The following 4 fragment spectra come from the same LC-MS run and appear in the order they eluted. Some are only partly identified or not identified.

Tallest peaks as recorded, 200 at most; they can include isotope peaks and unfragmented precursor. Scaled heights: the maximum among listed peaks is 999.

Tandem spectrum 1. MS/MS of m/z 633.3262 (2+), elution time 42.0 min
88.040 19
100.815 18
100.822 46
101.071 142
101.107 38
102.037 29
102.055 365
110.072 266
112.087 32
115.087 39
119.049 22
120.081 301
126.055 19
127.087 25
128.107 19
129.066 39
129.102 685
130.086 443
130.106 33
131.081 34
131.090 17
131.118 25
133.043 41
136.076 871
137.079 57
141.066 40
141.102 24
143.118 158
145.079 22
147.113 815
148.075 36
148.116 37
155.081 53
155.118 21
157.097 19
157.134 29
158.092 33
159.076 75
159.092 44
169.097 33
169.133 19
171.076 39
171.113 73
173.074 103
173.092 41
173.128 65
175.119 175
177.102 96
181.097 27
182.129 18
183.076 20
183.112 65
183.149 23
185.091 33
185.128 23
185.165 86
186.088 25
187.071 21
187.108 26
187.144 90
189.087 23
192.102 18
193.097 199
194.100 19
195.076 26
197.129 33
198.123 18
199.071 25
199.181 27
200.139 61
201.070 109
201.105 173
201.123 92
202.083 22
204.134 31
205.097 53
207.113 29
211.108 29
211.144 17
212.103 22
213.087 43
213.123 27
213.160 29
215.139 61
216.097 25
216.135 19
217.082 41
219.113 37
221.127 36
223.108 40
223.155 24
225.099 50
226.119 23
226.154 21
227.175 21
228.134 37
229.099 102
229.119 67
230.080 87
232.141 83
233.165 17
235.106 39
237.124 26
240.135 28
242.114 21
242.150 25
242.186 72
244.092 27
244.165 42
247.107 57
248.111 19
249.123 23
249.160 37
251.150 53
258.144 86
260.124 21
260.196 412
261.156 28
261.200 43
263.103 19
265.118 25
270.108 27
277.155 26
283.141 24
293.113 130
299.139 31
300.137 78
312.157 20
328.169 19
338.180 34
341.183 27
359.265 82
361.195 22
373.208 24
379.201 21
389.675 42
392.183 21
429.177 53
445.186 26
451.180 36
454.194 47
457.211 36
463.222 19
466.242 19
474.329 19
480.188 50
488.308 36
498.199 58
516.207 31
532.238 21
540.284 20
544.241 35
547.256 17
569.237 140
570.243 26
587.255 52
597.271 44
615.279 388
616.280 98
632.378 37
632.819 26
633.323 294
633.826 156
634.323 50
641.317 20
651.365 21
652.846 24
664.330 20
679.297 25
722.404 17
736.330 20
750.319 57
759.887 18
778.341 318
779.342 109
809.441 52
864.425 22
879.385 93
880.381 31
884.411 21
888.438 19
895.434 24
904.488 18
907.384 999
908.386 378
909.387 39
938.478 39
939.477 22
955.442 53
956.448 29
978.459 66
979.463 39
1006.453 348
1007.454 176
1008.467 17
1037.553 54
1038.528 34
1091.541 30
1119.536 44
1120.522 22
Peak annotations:
- 101.107: immonium K
- 102.055: immonium E
- 129.102: y1-H2O
- 130.086: y1-NH3
- 130.106: y1-H2O iso1
- 131.081: int(SA-CO)
- 131.090: y1-NH3 iso1
- 136.076: immonium Y
- 137.079: immonium Y iso1
- 141.066: int(SA-H2O)
- 147.113: y1
- 148.116: y1 iso1
- 159.076: int(SA)
- 171.076: int(E[-18.0106]S-CO)
- 183.112: b2-CH4SO
- 185.165: int(VI-CO)
- 193.097: int(VE[-18.0106]-H2O)
- 194.100: int(VE[-18.0106]-H2O) iso1
- 199.071: int(E[-18.0106]S)
- 201.123: int(EV-CO)
- 207.113: int(AY-CO)
- 211.108: int(VE[-18.0106])
- 213.160: int(VI)
- 219.113: a2
- 229.099: b2-H2O
- 229.119: int(EV)
- 235.106: int(AY)
- 242.186: y2-H2O
- 247.107: b2
- 248.111: b2 iso1
- 260.196: y2
- 261.200: y2 iso1
- 265.118: int(YE-CO)
- 270.108: int(E[-18.0106]SA)
- 293.113: int(YE)
- 328.169: b3-H2O
- 359.265: y3
- 392.183: int(YEV)
- 451.180: int(SAYE)
- 457.211: b4
- 488.308: y4
- 544.241: b5
- 597.271: b6-H2O
- 615.279: b6
- 616.280: b6 iso1
- 633.323: precursor 2+
- 633.826: precursor 2+ iso1
- 634.323: precursor 2+ iso2
- 651.365: y5
- 722.404: y6
- 778.341: b7
- 779.342: b7 iso1
- 809.441: y7
- 879.385: a8
- 880.381: a8 iso1
- 907.384: b8
- 908.386: b8 iso1
- 909.387: b8 iso2
- 978.459: a9
- 979.463: a9 iso1
- 1006.453: b9
- 1007.454: b9 iso1
- 1091.541: a10
- 1119.536: b10
Sequences that fit: {"M[+15.9949]VVE[-18.0106]SAYEVIK": "very low, 30%"}

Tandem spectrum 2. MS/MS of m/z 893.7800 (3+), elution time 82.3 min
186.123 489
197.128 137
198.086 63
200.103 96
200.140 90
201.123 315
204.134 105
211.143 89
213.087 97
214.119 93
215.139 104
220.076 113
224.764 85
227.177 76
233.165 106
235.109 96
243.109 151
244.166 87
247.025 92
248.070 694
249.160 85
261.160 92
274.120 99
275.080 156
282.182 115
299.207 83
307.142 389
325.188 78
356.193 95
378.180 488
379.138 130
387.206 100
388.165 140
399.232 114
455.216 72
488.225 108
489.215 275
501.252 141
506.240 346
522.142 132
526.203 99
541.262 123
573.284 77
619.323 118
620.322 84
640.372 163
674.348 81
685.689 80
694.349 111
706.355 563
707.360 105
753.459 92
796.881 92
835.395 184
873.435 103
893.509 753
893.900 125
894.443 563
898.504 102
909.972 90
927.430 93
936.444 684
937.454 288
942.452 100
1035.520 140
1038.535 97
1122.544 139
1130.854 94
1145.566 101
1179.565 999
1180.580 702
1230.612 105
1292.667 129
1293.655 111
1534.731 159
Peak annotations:
- 186.123: int(VN-CO)
- 200.103: int(QA)
- 201.123: int(VT)
- 214.119: int(VN)
- 220.076: a2
- 227.177: int(LL)
- 243.109: int(NQ)
- 248.070: b2
- 274.120: int(C[+57.0215]L)
- 275.080: int(C[+57.0215]N)
- 299.207: int(LK[+57.0215])
- 307.142: y2
- 356.193: int(NQI)
- 378.180: y3
- 387.206: int(C[+57.0215]LL)
- 388.165: int(NC[+57.0215]L)
- 399.232: int(K[+57.0215]VN)
- 488.225: y4-H2O
- 489.215: y4-NH3
- 501.252: int(NC[+57.0215]LL)
- 506.240: y4
- 522.142: b4
- 619.323: y5
- 620.322: y5 iso1
- 694.349: b11 2+
- 706.355: y6
- 707.360: y6 iso1
- 835.395: y7
- 909.972: y16 2+
- 936.444: y8
- 937.454: y8 iso1
- 1035.520: y9
- 1122.544: y10
- 1179.565: y11
Sequences that fit: {"SC[+57.0215]NC[+57.0215]LLLK[+57.0215]VNQIGSVTESLQAC[+57.0215]K": "medium, 70%"}

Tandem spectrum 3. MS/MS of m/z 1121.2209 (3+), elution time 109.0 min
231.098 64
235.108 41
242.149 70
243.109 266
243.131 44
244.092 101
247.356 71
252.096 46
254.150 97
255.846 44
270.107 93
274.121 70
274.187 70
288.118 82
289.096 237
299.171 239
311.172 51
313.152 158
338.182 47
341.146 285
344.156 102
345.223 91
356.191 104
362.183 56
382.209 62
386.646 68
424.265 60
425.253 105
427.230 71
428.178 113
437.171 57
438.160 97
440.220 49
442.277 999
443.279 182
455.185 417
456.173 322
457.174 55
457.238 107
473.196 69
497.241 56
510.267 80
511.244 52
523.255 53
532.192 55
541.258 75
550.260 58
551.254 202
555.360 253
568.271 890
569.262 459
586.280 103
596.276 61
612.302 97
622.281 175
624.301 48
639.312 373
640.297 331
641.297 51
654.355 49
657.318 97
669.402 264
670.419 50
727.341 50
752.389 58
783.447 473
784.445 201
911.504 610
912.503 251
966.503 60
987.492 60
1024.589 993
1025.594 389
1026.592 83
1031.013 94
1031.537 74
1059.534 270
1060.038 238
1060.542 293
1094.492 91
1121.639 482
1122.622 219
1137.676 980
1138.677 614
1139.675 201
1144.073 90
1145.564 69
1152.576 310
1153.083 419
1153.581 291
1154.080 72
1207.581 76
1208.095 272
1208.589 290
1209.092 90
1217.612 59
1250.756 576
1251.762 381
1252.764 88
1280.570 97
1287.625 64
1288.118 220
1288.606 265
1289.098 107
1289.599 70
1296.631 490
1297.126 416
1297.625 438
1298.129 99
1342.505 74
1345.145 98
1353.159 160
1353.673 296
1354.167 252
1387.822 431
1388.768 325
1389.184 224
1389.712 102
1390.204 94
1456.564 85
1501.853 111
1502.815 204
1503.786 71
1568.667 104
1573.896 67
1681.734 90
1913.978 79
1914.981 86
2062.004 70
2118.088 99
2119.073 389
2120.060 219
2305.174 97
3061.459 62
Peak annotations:
- 231.098: b2
- 242.149: int(LQ)
- 243.109: int(QN)
- 270.107: b3-H2O
- 274.121: int(IC[+57.0215])
- 274.187: y2
- 288.118: b3
- 289.096: int(C[+57.0215]Q)
- 299.171: int(ANL)
- 341.146: b4-H2O
- 344.156: int(TGAN)
- 345.223: y3
- 356.191: int(LQN)
- 424.265: y4-H2O
- 425.253: y4-NH3
- 442.277: y4
- 443.279: y4 iso1
- 455.185: b5-H2O
- 456.173: b5-NH3
- 457.174: b5-NH3 iso1
- 473.196: b5
- 555.360: y5
- 568.271: b6-H2O
- 569.262: b6-NH3
- 586.280: b6
- 639.312: b7-H2O
- 640.297: b7-NH3
- 641.297: b7-NH3 iso1
- 657.318: b7
- 669.402: y6
- 752.389: b8-H2O
- 783.447: y7
- 784.445: y7 iso1
- 911.504: y8
- 912.503: y8 iso1
- 1024.589: y9
- 1025.594: y9 iso1
- 1026.592: y9 iso2
- 1031.013: y18 2+
- 1059.534: y19 2+
- 1060.038: y19 2+ iso1
- 1060.542: y19 2+ iso2
- 1137.676: y10
- 1138.677: y10 iso1
- 1139.675: y10 iso2
- 1144.073: y20-NH3 2+
- 1152.576: y20 2+
- 1153.083: y20 2+ iso1
- 1153.581: y20 2+ iso2
- 1154.080: y20 2+ iso3
- 1208.095: y21-NH3 2+
- 1208.589: y21-NH3 2+ iso1
- 1209.092: y21-NH3 2+ iso2
- 1250.756: y11
- 1251.762: y11 iso1
- 1252.764: y11 iso2
- 1287.625: y22-H2O 2+
- 1288.118: y22-NH3 2+
- 1296.631: y22 2+
- 1297.126: y22 2+ iso1
- 1297.625: y22 2+ iso2
- 1298.129: y22 2+ iso3
- 1353.159: y23 2+
- 1353.673: y23 2+ iso1
- 1354.167: y23 2+ iso2
- 1387.822: y12
- 1501.853: y13
- 1913.978: y17
- 1914.981: y17 iso1
- 2118.088: y19
Sequences that fit: {"ETGANLAIC[+57.0215]QWGFD[-18.0106]DEANHLLLQNNLPAVR": "very low, 35%", "ETGANLAIC[+57.0215]QWGFDD[-18.0106]EANHLLLQNNLPAVR": "very low, 35%", "ETGANLAIC[+57.0215]QWGFDDE[-18.0106]ANHLLLQNNLPAVR": "very low, 20%"}
The doubt is over which residue is modified.

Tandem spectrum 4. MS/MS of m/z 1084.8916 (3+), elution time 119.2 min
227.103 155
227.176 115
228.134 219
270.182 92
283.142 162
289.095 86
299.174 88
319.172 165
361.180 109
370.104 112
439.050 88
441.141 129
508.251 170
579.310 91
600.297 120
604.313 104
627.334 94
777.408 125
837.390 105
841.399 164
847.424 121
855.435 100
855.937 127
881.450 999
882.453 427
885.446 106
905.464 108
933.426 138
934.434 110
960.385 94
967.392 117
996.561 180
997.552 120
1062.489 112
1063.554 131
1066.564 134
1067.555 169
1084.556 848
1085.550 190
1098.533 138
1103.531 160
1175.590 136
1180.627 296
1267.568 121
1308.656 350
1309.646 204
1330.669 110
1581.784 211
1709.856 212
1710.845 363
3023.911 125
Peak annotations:
- 361.180: y3
- 508.251: y4
- 600.297: b11-NH3 2+
- 881.450: y7
- 882.453: y7 iso1
- 885.446: b8
- 905.464: y14 2+
- 1066.564: y17-H2O 2+
- 1067.555: y8
- 1103.531: b10
- 1175.590: y19-H2O 2+
- 1330.669: b12
- 1710.845: y13
Sequences that fit: {"EVKGDLENAFLNLVQC[+57.0215]IQNK[+58.0055]PLYFADR": "low, 40%"}

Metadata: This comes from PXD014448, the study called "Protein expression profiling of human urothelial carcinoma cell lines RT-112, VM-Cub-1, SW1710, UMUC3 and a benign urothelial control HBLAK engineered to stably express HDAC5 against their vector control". Organism of origin: Homo sapiens. Sample conditions: strain: UM-UC-3; material: cultured cells; genotype: empty vector control; health: urothelial carcinoma; medium: DMEM GlutaMAX with 10% fetal calf serum. The protein sample was treated with trypsin for digestion. Instrument and fragmentation method: Q Exactive, HCD.